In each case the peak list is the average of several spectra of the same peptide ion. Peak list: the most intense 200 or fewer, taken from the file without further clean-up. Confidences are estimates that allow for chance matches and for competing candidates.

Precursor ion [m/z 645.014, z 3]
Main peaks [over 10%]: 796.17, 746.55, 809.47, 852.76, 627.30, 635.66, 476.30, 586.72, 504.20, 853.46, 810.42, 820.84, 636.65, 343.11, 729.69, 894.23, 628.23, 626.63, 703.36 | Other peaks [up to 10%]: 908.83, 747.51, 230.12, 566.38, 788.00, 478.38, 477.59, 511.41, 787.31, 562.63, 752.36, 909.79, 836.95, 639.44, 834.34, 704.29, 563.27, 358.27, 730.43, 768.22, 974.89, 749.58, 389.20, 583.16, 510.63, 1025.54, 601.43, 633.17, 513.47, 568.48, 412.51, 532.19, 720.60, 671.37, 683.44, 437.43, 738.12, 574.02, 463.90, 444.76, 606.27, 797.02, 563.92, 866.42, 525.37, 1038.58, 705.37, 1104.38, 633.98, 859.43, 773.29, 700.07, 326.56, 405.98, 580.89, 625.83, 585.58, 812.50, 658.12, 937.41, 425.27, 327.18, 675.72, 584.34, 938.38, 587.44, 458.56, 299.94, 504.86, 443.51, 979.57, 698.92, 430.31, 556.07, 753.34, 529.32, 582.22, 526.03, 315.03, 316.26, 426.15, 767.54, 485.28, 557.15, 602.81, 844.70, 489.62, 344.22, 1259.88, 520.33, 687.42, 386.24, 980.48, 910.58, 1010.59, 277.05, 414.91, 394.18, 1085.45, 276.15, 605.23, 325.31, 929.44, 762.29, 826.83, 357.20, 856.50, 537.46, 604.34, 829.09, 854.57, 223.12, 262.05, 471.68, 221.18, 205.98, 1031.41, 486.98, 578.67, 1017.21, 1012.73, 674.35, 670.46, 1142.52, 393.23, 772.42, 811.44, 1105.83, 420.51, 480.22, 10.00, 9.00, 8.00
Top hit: DNIVSPGGITAVGLYSLEK
Confidence: very strong
Next best: none in contention
Mods: none
Theoretical neutral mass: 1932.0204 Da
Backbone bonds with an ion: 14 of 18
Explained peaks: 230.12 b2, 276.15 y2, 343.11 b3, 389.20 y3, 425.27 b4-17, 476.30 y4, 477.59 b10(2+), 504.20 b11-18(2+), 529.32 b5, 683.44 b7, 703.36 y14(2+), 729.69 b15(2+), 746.55 y15(2+), 752.36 y6, 753.34 y6+i, 796.17 y16(2+), 809.47 y7, 810.42 y7+i, 852.76 y17(2+), 853.46 b9, 854.57 b9+i, 894.23 b18(2+), 979.57 y9, 1025.54 b11

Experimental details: Origin (species): Plasmodium falciparum. The technique used to fragment the peptides was CID. Fragment tolerance: 0.5 m/z.